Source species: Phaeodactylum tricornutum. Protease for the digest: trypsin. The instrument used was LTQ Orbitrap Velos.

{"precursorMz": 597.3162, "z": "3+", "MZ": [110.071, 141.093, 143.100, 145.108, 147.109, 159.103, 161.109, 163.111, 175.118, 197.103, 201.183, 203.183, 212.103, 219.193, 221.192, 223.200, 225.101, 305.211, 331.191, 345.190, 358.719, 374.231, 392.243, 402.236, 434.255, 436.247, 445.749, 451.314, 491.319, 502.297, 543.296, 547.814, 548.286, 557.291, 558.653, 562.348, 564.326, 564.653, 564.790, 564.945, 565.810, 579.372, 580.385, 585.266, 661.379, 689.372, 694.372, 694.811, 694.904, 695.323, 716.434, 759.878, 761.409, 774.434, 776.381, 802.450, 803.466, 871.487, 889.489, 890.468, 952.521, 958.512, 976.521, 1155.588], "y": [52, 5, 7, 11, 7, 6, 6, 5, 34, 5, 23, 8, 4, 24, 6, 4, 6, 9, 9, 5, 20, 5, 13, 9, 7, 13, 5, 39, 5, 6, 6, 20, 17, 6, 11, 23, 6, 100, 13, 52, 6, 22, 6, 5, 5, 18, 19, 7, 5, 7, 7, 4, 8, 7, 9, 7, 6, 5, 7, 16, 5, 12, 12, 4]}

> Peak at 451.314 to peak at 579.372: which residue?
Gap 128.058: glutamine (Q), residue mass 128.059.

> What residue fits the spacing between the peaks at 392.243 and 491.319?
With a residue mass of 99.068, valine (V) matches the gap of 99.076.

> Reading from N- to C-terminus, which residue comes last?
Lysine (K)

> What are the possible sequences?
[iTRAQ8plex]-SVS[Phospho]ELSSHQK[iTRAQ8plex] (0.98)

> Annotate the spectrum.
y1 at 451.31, y2 at 579.37, y3 at 716.43, y3++ at 358.72, y4 at 803.47, y4++ at 402.24, y5++ at 445.75, y6++ at 502.30, b1 at 392.24, b2 at 491.32, y2-NH3 at 562.35, b4-H3PO4 at 689.37, b5-H3PO4 at 802.45, b6-H3PO4 at 889.49, b7-H3PO4 at 976.52, b8-H3PO4++ at 557.29, parent-H3PO4+++ at 564.65, imm. H at 110.07, intact tag at 305.21

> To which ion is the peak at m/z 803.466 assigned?
The peak at m/z 803.466 belongs to y4, i.e. the last 4 residues (SHQK), charge 1+.

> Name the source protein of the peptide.
Uncharacterized protein (PTTT1_LOCUS10395, A0A8J9S234), residues 31 to 40.

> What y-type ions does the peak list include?
y1, y2, y3, y4, y5 and y6.